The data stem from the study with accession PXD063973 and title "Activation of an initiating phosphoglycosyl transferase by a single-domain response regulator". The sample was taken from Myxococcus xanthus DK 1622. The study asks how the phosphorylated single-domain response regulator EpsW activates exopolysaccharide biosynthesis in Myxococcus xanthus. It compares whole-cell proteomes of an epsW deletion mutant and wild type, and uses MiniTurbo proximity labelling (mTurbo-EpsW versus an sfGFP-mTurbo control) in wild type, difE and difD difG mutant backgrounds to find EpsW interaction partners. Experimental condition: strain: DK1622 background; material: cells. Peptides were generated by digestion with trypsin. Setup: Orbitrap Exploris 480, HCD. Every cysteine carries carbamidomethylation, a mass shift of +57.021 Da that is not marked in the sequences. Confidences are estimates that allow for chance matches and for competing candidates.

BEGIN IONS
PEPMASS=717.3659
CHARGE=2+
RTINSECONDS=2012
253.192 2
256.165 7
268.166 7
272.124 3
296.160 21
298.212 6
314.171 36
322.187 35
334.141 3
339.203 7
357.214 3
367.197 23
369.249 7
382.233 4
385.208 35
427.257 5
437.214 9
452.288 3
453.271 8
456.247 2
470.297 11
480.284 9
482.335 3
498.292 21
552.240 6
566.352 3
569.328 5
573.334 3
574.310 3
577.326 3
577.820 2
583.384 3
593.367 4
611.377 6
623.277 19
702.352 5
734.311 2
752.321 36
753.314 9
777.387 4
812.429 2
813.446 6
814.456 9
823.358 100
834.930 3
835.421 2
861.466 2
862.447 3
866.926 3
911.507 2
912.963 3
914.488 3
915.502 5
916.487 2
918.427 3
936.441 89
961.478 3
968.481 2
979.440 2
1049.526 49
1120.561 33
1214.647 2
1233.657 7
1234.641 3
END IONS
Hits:
1. EALALLAEADDFR (prob. 99%)
Modifications: none; Monoisotopic mass: 1432.7198 Da; Mass error: -1.8 ppm; Matched intensity: 81%; Bond coverage: 10 of 12; Protein: Uncharacterized protein (MXAN_3701, Q1D636); Protein positions: 173-185; Organism: Myxococcus xanthus; Order not shown by the fragments: E1-A2, F12-R13
Peak assignments: 256.165: int. ALA, 272.124: int. AEA, 296.160: b(3)-H2O, 298.212: int. LAL, 314.171: b(3), 322.187: y(2), 357.214: a(4), 367.197: b(4)-H2O, 369.249: int. ALAL, 385.208: b(4), 427.257: int. LLAE, 437.214: y(3), 470.297: a(5), 480.284: b(5)-H2O, 498.292: b(5), 552.240: y(4), 583.384: a(6), 593.367: b(6)-H2O, 611.377: b(6), 623.277: y(5), 734.311: y(6)-H2O, 752.321: y(6), 823.358: y(7), 918.427: y(8)-H2O, 936.441: y(8), 1049.526: y(9), 1120.561: y(10), 1233.657: y(11)